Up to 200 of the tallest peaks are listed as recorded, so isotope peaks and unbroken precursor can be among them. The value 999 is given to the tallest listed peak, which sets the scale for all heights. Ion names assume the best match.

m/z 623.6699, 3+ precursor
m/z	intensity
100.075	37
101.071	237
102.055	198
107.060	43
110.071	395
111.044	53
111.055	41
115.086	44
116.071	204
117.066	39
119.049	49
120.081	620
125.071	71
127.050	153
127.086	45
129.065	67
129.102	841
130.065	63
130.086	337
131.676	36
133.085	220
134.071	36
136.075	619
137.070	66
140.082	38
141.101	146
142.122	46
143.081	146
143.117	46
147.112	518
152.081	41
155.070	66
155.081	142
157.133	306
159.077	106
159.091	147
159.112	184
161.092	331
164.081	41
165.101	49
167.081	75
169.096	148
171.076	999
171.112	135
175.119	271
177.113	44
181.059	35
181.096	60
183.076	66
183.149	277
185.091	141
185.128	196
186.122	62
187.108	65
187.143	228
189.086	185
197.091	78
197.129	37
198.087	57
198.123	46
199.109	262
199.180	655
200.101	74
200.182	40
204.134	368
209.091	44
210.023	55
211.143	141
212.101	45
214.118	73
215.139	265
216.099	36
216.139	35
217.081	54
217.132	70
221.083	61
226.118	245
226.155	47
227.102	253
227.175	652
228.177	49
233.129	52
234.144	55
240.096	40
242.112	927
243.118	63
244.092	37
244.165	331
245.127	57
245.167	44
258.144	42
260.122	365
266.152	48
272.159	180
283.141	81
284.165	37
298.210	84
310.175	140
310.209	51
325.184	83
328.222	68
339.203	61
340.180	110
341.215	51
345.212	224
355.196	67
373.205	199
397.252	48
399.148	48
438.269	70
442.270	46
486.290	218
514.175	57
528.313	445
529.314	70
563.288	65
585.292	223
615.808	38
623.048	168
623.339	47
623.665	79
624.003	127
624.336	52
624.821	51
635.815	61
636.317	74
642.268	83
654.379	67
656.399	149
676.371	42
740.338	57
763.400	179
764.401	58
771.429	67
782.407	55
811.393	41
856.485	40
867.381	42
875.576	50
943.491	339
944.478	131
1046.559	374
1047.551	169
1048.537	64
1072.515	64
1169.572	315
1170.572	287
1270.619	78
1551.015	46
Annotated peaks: immonium E = 102.055 | y1-H2O = 129.102 | y1-NH3 = 130.086 | y1 = 147.112 | a2 = 161.092 | b2-H2O = 171.076 | y2-H2O = 186.122 | y2-NH3 = 187.108 | b2 = 189.086 | y2 = 204.134 | internal-PGA = 226.118 | b3-H2O = 242.112 | b3-H2O+i = 243.118 | b3 = 260.122 | internal-SAI = 272.159 | internal-AIL = 298.210 | internal-LIT-H2O = 310.209 | internal-PGAV = 325.184 | internal-LIT = 328.222 | a4 = 345.212 | b4-H2O = 355.196 | b4 = 373.205 | internal-PEGD = 399.148 | b5 = 486.290 | internal-PEGDD = 514.175 | y6 = 528.313 | y6+i = 529.314 | y12^2 = 585.292 | parent^3 = 623.665 | parent^3+i = 624.003 | parent^3+2i = 624.336 | y13^2 = 635.815 | y13^2+i = 636.317 | internal-PEGDDK = 642.268 | y7 = 656.399 | y8 = 771.429 | y10 = 943.491 | y11 = 1072.515 | y12 = 1169.572 | y12+i = 1170.572 | y13 = 1270.619
Top candidate: TSAILITPEGDDKPGAVGK
Confidence: near certain
PTMs: none; Error: -0.7 ppm; Explained intensity: 42%

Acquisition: The digesting enzyme was trypsin. Measured on Q Exactive (HCD).